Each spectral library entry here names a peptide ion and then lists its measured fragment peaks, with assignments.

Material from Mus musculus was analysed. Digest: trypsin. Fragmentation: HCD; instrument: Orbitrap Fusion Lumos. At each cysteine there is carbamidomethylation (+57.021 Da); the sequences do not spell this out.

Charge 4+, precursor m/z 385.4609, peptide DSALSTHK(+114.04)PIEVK
130.0504[42]
130.0644[15]
130.0864[45] y1-NH3+
131.0819[31]
136.0757[19]
147.1127[75] y1+
156.0769[16]
157.0610[15]
157.1334[82]
159.0758[17]
159.0921[30]
161.9970[11]
170.0602[11]
175.0716[100] a2+
175.0884[28]
175.1185[54]
183.1124[11]
183.1499[17]
185.0554[32] b2-H2O+
185.1290[20]
201.1231[14]
203.0664[27] b2+
203.1028[21]
207.9819[16]
228.1717[15] y2-H2O+
239.1140[15]
246.1812[78] y2+
247.9762[58]
256.0926[23] b3-H2O+
261.9920[32]
265.9875[70]
266.0254[17]
272.1722[69]
292.0017[12]
293.1839[11] y5++
312.1765[12]
326.1465[17] internal STH
340.1868[28] internal PIE
343.1707[18]
357.2142[40] y3-H2O+
375.2253[28] y3+
380.2058[21]
411.2460[11]
439.2509[15]
454.2716[16]
481.2562[11]
482.7815[31] y7++
497.2599[15]
511.2666[13]
519.8059[13]
533.3040[16] y8++
540.2626[11]
548.3116[35]
568.2845[25] internal STHK(+114.04)
576.8254[44] y9++
582.3240[11] internal K(+114.04)PIE
585.3587[97] y5+
610.3382[24]
681.3765[15]
738.3990[12]
770.4692[14]
827.4942[26] y6+
907.4689[12]
1006.5381[11]
Confidence in the match: confident, 99%

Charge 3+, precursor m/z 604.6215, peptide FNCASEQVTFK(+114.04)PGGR
171.1123[7]
175.1176[9] y1+
178.2894[7]
258.1081[7] internal EQ
262.1175[21] b2+
331.1406[6]
345.1406[6] internal SEQ
346.1242[7]
369.1848[6] y4-NH3+
386.2148[100] y4+
388.2124[8] y6++
422.1482[8] b3+
491.2652[9]
533.2767[8]
547.3223[6]
628.3563[32] y5+
629.3491[7]
775.4242[35] y6+
776.4175[16]
783.4355[7]
821.4804[10]
876.4727[62] y7+
912.4830[12]
975.5363[24] y8+
1011.5502[12]
Confidence in the match: confident, 99%

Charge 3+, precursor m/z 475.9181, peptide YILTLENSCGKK
129.1019[17] y1-H2O+
130.0863[5] y1-NH3+
136.0755[76] immonium Y
136.0876[5]
142.1229[5]
147.1126[10] y1+
175.1186[6]
184.0752[10]
186.1238[6] internal GK
187.1436[36] internal LT-CO
197.1283[11] internal LT-H2O
199.1797[9] internal IL-CO
201.1007[5]
201.1234[10]
215.1387[23] internal LT
227.1757[5] internal IL
228.1345[6]
246.1808[5]
249.1360[6]
249.1596[100] a2+
249.1849[8]
277.1543[17] b2+
297.1601[11]
310.2128[9]
332.2287[5] y3+
334.7274[10]
360.2253[7]
375.2333[6]
412.2720[7]
435.2292[8]
458.2143[5]
458.2750[6]
459.2292[11] y8-H2O++
467.2272[6]
468.2359[24] y8++
473.3069[17]
492.2573[7] y4+
509.7553[5] y9-H2O++
518.7594[30] y9++
522.2670[6]
523.7527[5]
543.2858[6]
545.3009[16]
550.2793[14]
566.2969[6] y10-H2O++
566.7944[7] y10-H2O++ isotope
575.2989[38] y10++
576.3727[7]
579.2906[12] y5+
585.3775[8]
586.2875[6]
586.3910[11]
594.3012[8]
609.2997[17]
656.3666[5]
693.3360[33] y6+
697.4251[7]
723.3693[10]
804.3686[9] y7-H2O+
805.3562[10] y7-NH3+
822.3779[49] y7+
918.4381[5] y8-NH3+
935.4594[46] y8+
1036.5038[20] y9+
Confidence in the match: confident, 99%

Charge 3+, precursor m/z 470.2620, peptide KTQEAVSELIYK
129.1017[37] y1-H2O+
130.0861[11] y1-NH3+
136.0750[19] immonium Y
147.1124[18] y1+
173.0908[6]
175.1183[11]
178.2856[9]
180.1018[8]
189.0867[11] internal SE-CO
199.1793[13]
217.0811[21] internal SE
244.1293[9] b4++
310.1756[44] y2+
329.1457[10] internal QEA
330.1645[35] internal SEL
358.2103[14] b3+
359.1559[9] internal TQE
367.2096[15]
423.2592[20] y3+
430.1937[10] internal TQEA
443.2477[11] internal SELI
487.2511[43] b4+
536.3444[30] y4+
539.2421[12]
540.2751[15] b5-H2O+
541.2639[14] b5-NH3+
558.2888[78] b5+
572.6038[10]
639.3353[12]
657.3591[15] b6+
665.3882[17] y5+
666.4006[9]
715.4203[8]
734.4070[11] y6-H2O+
752.4174[100] y6+
851.4900[18] y7+
873.4294[10] b8+
Confidence in the match: confident, 99%

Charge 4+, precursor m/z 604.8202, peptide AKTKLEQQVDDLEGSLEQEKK
199.1798[14]
200.1392[20] b2+
201.1222[8] internal SL
230.1490[8] internal KT
240.0987[9] internal EQ-H2O
240.1329[9]
243.1332[13] internal LE
251.1492[18]
258.1089[8] internal EQ
275.2076[22] y2+
322.1825[8]
376.1952[13]
408.7505[12]
431.2360[8] y7++
455.7537[8] b8-NH3++
459.7470[23] y8++
464.2659[12] b8++
513.8008[8] b9++
515.2672[15] y9-H2O++
532.3041[14] y4+
539.2548[10]
571.8113[8] y10-H2O++
580.8124[14] y10++
596.0534[10]
596.2822[57]
600.3239[17] parent-H2O++++
600.5672[32] parent-NH3++++
600.8152[16] parent-NH3++++ isotope
616.3206[9]
619.8230[9] b11-H2O++
620.3191[18] b11-NH3++
628.8294[56] b11++
638.3242[13] y11++
643.3401[12] y5-H2O+
644.3188[8] y5-NH3+
661.3525[41] y5+
667.8440[9]
671.3849[11]
676.3643[8] b12-H2O++
676.8609[10] b12-NH3++
685.3686[21] b12++
686.8389[8] y12-H2O++
695.8398[47] y12++
728.3904[14]
734.0442[17]
739.7165[46] y19+++
745.3732[33] y13++
749.8867[7] b13++
759.3389[21]
774.4315[27] y6+
778.8949[8]
799.4595[13] b7+
800.8962[13] y14-NH3++
813.4123[9] b15-NH3++
861.4654[20] y7+
900.4798[8] y8-H2O+
901.4520[8] y8-NH3+
918.4886[100] y8+
920.4781[15]
927.5270[14] b8+
994.4946[13] y17++
1029.5166[11] y9-H2O+
1047.5273[38] y9+
1057.5088[18]
Confidence in the match: confident, 99%